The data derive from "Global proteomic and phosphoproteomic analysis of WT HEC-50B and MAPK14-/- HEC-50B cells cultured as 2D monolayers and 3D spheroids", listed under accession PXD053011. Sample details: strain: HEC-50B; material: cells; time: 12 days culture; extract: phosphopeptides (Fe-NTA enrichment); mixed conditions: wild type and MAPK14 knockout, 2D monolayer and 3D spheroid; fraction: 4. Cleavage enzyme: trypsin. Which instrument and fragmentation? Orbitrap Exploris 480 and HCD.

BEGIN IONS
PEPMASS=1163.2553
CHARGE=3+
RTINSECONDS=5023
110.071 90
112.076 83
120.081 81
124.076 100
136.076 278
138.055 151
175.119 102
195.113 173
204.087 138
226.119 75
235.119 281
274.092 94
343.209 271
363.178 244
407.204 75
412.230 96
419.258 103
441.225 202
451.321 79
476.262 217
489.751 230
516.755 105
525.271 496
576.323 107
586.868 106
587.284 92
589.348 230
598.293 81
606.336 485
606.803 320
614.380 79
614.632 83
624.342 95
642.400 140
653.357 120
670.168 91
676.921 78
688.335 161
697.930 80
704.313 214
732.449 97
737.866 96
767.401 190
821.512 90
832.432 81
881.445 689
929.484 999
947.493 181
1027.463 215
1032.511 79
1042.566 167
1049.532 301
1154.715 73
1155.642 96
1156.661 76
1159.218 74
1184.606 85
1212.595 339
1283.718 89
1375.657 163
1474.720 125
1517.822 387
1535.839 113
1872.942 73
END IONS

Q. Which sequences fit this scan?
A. [TMTpro]-NSFNNPAYYVLEGVPHQLLPPEPPS[Phospho]PAR
Estimated confidence: 0.99

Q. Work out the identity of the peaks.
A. 175.119 -> y1; 343.209 -> y3; 704.313 -> y6; 1027.463 -> y9; 419.258 -> b1; 653.357 -> b3; 767.401 -> b4; 881.445 -> b5; 1049.532 -> b7; 1212.595 -> b8; 1375.657 -> b9; 1474.720 -> b10; 1872.942 -> b14; 412.230 -> y4-H3PO4; 606.336 -> y6-H3PO4; 832.432 -> y8-H3PO4; 929.484 -> y9-H3PO4; 1042.566 -> y10-H3PO4; 1155.642 -> y11-H3PO4; 1283.718 -> y12-H3PO4; 1517.822 -> y14-H3PO4; 1032.511 -> b7-NH3; 1184.606 -> a8; 195.113 -> internal PP; 235.119 -> internal PH; 363.178 -> internal PHQ; 476.262 -> internal PHQL; 589.348 -> internal PHQLL; 110.071 -> imm. H; 120.081 -> imm. F; 136.076 -> imm. Y

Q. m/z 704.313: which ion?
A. m/z 704.313 is identified as y6, representing the last 6 residues (PPSPAR), charge 1+.

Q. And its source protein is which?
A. Phosphatidylinositol 3,4,5-trisphosphate 5-phosphatase 2 (INPPL1, O15357), residues 979 to 1006.

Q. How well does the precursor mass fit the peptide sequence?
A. Calculation gives m/z 1163.2505, hence an error of +4.1 ppm.

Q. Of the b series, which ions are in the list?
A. b1, b3, b4, b5, b7, b8, b9, b10 and b14.